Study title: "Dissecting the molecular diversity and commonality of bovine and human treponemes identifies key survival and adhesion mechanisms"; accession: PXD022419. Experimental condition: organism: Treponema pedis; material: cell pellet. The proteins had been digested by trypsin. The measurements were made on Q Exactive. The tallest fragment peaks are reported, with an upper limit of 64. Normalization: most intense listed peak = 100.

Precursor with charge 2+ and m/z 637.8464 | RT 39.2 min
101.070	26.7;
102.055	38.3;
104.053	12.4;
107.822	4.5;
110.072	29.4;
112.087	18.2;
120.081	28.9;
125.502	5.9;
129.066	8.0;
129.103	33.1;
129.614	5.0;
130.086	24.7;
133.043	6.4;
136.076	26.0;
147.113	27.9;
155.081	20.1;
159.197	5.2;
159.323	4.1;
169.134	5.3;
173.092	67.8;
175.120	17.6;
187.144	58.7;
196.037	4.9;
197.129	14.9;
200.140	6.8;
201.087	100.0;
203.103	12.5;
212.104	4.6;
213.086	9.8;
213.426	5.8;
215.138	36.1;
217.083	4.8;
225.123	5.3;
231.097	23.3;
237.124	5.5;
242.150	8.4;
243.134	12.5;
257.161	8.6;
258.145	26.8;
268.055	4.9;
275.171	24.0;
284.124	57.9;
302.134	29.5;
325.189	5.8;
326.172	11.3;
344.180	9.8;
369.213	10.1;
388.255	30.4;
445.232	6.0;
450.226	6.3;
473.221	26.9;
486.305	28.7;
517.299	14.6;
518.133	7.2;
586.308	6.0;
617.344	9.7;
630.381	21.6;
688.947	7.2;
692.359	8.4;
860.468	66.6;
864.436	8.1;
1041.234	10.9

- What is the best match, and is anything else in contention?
  AETITEIELQK - 99%

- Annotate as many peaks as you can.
  147.113 is y1, 275.171 is y2, 388.255 is y3, 517.299 is y4, 630.381 is y5, 860.468 is y7, 201.087 is b2, 302.134 is b3, 129.103 is y1-H2O, 130.086 is y1-NH3, 257.161 is y2-H2O, 258.145 is y2-NH3, 284.124 is b3-H2O, 173.092 is a2, 187.144 is internal TI-CO, 197.129 is internal TI-H2O, 203.103 is internal ET-CO, 213.086 is internal ET-H2O, 215.138 is internal TI, 225.123 is internal EI-H2O, 231.097 is internal ET, 242.150 is internal LQ, 243.134 is internal EI, 326.172 is internal ETI-H2O, 344.180 is internal ETI, 445.232 is internal ETIT, 473.221 is internal TEIE, 101.070 is Q immonium, 102.055 is E immonium

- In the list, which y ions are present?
  y1, y2, y3, y4, y5 and y7.